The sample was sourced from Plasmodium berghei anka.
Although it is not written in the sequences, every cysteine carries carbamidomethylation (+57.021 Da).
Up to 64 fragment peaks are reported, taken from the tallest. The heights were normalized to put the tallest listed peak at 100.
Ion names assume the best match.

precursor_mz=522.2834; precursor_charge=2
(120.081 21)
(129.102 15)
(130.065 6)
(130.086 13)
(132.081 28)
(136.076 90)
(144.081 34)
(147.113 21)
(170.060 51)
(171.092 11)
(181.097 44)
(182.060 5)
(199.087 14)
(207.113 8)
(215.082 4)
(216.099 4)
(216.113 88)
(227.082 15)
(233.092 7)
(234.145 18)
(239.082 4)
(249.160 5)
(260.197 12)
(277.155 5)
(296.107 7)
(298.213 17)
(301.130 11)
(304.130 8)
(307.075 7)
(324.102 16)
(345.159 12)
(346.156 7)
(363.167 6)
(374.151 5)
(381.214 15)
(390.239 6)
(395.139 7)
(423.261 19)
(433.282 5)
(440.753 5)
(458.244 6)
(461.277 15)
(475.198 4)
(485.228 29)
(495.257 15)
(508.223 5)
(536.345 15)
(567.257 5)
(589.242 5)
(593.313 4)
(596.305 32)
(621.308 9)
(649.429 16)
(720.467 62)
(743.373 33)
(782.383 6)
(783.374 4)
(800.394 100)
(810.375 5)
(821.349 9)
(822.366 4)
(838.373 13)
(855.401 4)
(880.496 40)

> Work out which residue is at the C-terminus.
Lysine, symbol K.

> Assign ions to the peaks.
147.11 y1 +K, 260.20 y2 +I, 423.26 y3 +Y, 536.35 y4 +L, 649.43 y5 +L, 720.47 y6 +A, 880.50 y7 +C, 440.75 y7 2+, 324.10 b2 +YC, 395.14 b3 +A, 508.22 b4 +L, 621.31 b5 +L, 129.10 y1-H2O, 130.09 y1-NH3, 296.11 a2, 593.31 a5, 298.21 int ALL, 345.16 int CAL, 390.24 int LLY, 458.24 int CALL, 461.28 int ALLY, 136.08 Y immonium

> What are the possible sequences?
YCALLYIK
Certainty: almost certain, 99%

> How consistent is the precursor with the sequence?
With a calculated m/z of 522.2833, the error comes to +0.1 ppm.

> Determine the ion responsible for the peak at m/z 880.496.
That peak, m/z 880.496, is y7: the last 7 residues (CALLYIK), charge 1+.

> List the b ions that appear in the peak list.
b2, b3, b4 and b5.

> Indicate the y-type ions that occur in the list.
y1, y2, y3, y4, y5, y6 and y7.